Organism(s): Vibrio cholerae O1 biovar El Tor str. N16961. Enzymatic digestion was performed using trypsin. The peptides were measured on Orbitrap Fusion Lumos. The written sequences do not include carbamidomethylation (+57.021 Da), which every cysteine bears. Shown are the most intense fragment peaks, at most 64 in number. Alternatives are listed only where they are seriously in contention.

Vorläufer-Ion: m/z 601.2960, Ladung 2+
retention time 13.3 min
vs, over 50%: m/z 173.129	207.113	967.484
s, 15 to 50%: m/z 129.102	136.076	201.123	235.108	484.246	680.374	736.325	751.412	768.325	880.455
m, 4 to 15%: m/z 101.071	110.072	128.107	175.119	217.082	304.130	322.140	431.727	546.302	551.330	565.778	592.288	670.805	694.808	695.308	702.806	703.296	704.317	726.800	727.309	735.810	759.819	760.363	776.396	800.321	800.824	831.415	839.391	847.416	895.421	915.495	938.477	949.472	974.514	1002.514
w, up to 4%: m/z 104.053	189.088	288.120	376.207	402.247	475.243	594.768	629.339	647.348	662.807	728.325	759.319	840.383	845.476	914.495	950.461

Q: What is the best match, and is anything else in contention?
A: AYSEAETFRK - 0.99

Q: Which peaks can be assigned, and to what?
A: y1-H2O 129.102, immonium Y 136.076, int(SE-CO) 189.088, a2 207.113, int(SE) 217.082, b2 235.108, int(SEA) 288.120, b3-H2O 304.130, b3 322.140, y6++ 376.207, y7-H2O++ 431.727, y8-H2O++ 475.243, y8++ 484.246, y4 551.330, y9++ 565.778, parent-H2O++ 592.288, y5 680.374, y6 751.412, y7 880.455, y8-H2O 949.472, y8-NH3 950.461, y8 967.484

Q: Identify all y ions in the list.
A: y4, y5, y6, y7, y8 and y9.

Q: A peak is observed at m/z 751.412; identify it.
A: Assignment for m/z 751.412: y6, i.e. the last 6 residues (AETFRK), charge 1+.